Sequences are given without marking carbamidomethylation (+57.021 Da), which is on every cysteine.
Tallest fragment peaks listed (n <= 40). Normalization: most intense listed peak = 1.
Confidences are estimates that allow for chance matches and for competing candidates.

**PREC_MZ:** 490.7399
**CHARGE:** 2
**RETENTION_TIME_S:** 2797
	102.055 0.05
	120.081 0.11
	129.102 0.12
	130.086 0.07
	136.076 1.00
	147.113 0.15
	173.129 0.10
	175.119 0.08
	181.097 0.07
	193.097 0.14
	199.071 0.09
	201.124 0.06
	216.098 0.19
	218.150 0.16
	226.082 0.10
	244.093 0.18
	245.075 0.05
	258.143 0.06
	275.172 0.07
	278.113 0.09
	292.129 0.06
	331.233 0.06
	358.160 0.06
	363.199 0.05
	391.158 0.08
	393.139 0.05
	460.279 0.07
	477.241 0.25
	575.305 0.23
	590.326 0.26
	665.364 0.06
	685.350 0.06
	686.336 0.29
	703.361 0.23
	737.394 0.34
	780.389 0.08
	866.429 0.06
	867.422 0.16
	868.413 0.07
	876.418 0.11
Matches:
  NEFINSTR: 90%
PTMs: none | Theoretical neutral mass: 979.4723 Da | Precursor mass error: -7.2 ppm | Explained intensity: 32% | Measured neutral mass: 979.465 Da | Order not fixed by the main ion series: S6-T7
Fragment assignments:
y6	737.394
y5	590.326
y4	477.241
a2	216.098
b2	244.093
imm. F	120.081
b2-18	226.082
b3	391.158
y1	175.119
y7	866.429
y3	363.199
imm. E	102.055

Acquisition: The sample was taken from Dreissena rostriformis bugensis. The sample: material: digestive gland. The proteins underwent trypsin digestion. Tandem mass spectra were obtained on Q Exactive HF-X.